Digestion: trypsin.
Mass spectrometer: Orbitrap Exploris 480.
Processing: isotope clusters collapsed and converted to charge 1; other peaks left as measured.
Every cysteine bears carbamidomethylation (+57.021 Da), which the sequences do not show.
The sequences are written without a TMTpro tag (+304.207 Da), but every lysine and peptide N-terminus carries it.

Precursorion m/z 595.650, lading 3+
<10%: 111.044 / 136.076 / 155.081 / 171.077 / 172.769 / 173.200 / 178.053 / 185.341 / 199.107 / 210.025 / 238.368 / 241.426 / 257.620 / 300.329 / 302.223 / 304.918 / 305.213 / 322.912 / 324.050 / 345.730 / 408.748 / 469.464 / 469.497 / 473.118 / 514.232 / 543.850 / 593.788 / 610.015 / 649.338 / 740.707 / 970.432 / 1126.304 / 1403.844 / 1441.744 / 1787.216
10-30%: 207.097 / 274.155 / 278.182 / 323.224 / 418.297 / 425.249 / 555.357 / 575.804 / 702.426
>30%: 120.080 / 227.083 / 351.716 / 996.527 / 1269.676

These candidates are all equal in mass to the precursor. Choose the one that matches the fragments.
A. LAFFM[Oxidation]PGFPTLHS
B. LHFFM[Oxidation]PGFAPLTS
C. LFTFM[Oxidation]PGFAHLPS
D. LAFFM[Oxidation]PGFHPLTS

B. Series b and y, matched ions: 1 for A, 10 for B, 1 for C and 2 for D.

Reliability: high, 98%
Identified fragments:
* 120.080 = imm(F)
* 155.081 = internal-PG
* 207.097 = y2
* 278.182 = b2++
* 305.213 = intact tag
* 351.716 = b3++
* 418.297 = b1
* 425.249 = b4++
* 555.357 = b2
* 575.804 = b7++
* 649.338 = b8++
* 702.426 = b3
* 996.527 = b5